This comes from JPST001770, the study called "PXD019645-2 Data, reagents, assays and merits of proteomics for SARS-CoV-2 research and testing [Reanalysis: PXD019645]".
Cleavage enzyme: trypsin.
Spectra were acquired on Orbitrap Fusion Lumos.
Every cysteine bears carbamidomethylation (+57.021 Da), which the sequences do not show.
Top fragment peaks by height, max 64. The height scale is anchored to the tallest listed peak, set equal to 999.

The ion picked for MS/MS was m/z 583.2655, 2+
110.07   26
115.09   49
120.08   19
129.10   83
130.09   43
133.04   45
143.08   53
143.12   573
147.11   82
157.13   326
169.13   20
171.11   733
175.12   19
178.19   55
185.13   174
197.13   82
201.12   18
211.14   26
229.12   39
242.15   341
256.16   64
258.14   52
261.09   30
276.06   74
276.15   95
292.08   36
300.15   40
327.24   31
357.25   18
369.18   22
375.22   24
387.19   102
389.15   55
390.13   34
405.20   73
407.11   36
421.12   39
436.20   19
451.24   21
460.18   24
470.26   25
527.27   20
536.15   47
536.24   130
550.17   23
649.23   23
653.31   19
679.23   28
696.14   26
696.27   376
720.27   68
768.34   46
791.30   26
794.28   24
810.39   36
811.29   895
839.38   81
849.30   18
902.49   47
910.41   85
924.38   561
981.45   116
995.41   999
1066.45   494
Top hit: VAALDCMEEK 99%
PTMs: only the fixed ones
Formula: C47H80N12O18S2
Backbone bonds with an ion: 9 of 9
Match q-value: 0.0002
Measured neutral mass: 1164.516 Da
Residues whose order the peaks leave open: none
Peaks accounted for:
- y8, 995.41
- y6, 811.29
- b2, 171.11
- a2, 143.12
- y7, 924.38
- y9, 1066.45
- y5, 696.27
- b3, 242.15
- internal-AL-CO, 157.13
- internal-AL, 185.13
- y4, 536.24
- y3-H2O, 387.19
- y2, 276.15
- y1-H2O, 129.10
- y1, 147.11
- internal-DC, 276.06
- y3, 405.20
- internal-AAL, 256.16
- internal-LDC, 389.15
- internal-AA, 143.08
- y2-H2O, 258.14
- internal-AA-CO, 115.09
- internal-DCME, 536.15
- imm. C(cam), 133.04
- y1-NH3, 130.09
- internal-ALD, 300.15
- internal-CME, 421.12
- internal-LD, 229.12
- internal-CM, 292.08
- internal-DCM, 407.11
- internal-MEE, 390.13
- internal-ME, 261.09
- b5, 470.26
- internal-ALDC, 460.18
- internal-CMEE, 550.17
- internal-LD-CO, 201.12